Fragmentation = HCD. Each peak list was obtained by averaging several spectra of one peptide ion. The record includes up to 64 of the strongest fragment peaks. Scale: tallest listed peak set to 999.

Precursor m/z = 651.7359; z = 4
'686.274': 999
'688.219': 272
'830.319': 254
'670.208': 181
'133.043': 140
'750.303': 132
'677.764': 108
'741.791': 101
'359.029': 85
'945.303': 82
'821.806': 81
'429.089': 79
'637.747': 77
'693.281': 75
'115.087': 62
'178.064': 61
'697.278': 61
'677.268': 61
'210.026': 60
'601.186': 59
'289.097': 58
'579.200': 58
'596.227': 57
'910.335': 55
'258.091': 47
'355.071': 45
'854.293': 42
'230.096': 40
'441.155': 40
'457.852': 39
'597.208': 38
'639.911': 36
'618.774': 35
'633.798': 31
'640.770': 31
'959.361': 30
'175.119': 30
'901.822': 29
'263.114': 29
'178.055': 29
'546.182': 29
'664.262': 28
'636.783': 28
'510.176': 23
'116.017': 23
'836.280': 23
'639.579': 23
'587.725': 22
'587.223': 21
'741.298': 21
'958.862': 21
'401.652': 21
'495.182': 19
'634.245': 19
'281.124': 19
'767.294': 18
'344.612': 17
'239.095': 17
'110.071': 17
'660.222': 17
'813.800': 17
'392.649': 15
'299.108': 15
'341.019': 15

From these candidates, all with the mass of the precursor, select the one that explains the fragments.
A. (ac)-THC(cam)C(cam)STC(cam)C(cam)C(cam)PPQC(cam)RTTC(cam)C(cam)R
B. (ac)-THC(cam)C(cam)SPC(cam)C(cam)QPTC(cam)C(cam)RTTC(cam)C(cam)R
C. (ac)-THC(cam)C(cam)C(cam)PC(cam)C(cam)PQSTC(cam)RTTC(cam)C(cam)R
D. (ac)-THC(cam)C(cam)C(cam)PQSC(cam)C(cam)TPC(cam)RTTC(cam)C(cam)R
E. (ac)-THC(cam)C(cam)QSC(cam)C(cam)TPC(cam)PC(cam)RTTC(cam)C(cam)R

The answer is B. Matched b and y ions stand at 11 for A, 19 for B, 7 for C, 9 for D and 7 for E.

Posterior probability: 99%
Explained peaks: 110.07 -> immonium H, 133.04 -> immonium C(cam), 175.12 -> y1, 230.10 -> internal PC(cam)-CO, 258.09 -> internal PC(cam), 263.11 -> b2-H2O, 281.12 -> b2, 289.10 -> internal C(cam)Q, 344.61 -> b5²⁺, 441.16 -> b3, 457.85 -> y10³⁺, 495.18 -> y3, 546.18 -> internal PC(cam)C(cam)Q, 579.20 -> y4-NH3, 587.22 -> y8²⁺, 587.73 -> y8²⁺ iso1, 596.23 -> y4, 601.19 -> b4, 637.75 -> y9²⁺, 639.58 -> y14³⁺, 639.91 -> y14³⁺ iso1, 660.22 -> a5, 670.21 -> b5-H2O, 677.27 -> y10-H2O²⁺, 677.76 -> y10-NH3²⁺, 686.27 -> y10²⁺, 688.22 -> b5, 697.28 -> y5, 741.30 -> y11-H2O²⁺, 741.79 -> y11-NH3²⁺, 750.30 -> y11²⁺, 821.81 -> y12-NH3²⁺, 830.32 -> y12²⁺, 901.82 -> y13-NH3²⁺, 910.34 -> y13²⁺, 945.30 -> b7, 958.86 -> y14²⁺, 959.36 -> y14²⁺ iso1